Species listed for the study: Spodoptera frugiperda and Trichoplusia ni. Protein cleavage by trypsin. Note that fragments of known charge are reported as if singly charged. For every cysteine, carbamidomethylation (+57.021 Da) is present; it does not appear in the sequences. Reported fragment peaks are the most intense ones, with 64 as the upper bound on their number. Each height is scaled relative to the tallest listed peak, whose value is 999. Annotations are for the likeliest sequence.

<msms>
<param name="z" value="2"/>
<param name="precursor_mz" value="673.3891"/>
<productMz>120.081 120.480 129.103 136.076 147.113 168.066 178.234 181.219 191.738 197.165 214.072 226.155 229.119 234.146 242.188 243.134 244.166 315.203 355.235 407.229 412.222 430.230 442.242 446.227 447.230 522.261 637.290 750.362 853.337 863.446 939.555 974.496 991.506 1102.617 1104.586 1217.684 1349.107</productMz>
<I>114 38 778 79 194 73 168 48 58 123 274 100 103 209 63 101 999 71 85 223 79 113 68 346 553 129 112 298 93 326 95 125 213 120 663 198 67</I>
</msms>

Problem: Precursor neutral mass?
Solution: 1344.764 Da, obtained as 2 × (m/z − 1.00728).

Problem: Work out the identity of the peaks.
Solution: {"147.113": "y1 +K", "244.166": "y2 +P", "407.229": "y3 +Y", "522.261": "y4 +D", "637.290": "y5 +D", "750.362": "y6 +L", "863.446": "y7 +L", "991.506": "y8 +Q", "1104.586": "y9 +I", "1217.684": "y10 +I", "242.188": "b2 +KI", "939.555": "b8", "1102.617": "b9 +Y", "129.103": "y1-H2O", "226.155": "y2-H2O", "974.496": "y8-NH3", "229.119": "int LD", "355.235": "int IIQ", "136.076": "imm(Y)"}

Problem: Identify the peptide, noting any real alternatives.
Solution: KIIQLLDDYPK
Confidence: 99%

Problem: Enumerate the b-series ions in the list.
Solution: b2, b8 and b9.

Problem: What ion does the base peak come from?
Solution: Peak at m/z 244.166, assigned y2: the last 2 residues (PK), charge 1+.